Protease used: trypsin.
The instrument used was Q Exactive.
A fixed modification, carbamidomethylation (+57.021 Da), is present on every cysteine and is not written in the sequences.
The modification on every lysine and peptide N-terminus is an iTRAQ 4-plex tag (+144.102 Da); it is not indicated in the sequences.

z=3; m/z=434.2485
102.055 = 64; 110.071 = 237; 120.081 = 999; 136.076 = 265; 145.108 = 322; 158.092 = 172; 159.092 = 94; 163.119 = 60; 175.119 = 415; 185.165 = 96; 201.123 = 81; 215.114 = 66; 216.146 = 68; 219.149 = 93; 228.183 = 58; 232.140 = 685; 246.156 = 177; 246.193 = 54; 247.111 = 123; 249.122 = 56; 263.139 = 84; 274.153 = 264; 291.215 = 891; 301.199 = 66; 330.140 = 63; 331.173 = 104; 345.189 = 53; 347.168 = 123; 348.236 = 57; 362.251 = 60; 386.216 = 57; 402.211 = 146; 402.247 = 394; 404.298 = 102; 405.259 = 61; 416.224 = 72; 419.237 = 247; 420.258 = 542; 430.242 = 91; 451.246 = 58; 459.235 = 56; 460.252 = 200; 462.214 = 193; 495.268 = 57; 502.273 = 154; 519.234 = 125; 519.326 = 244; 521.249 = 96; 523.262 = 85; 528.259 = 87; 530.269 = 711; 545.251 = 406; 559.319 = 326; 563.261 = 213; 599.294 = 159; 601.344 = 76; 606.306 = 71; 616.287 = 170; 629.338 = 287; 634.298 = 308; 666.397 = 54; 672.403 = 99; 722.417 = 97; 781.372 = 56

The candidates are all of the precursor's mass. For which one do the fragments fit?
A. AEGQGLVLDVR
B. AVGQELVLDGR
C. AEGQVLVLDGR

C
Matched ions (b and y): 5 for A, 8 for B and 11 for C.

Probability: 99%
Interpreted peaks: 175.119 (y1), 232.140 (y2), 347.168 (y3), 460.252 (y4), 559.319 (y5), 672.403 (y6), 216.146 (b1), 345.189 (b2), 402.211 (b3), 530.269 (b4), 629.338 (b5), 158.092 (y1-NH3), 215.114 (y2-NH3), 330.140 (y3-NH3), 502.273 (a4), 601.344 (a5), 102.055 (immonium E), 145.108 (cleaved tag)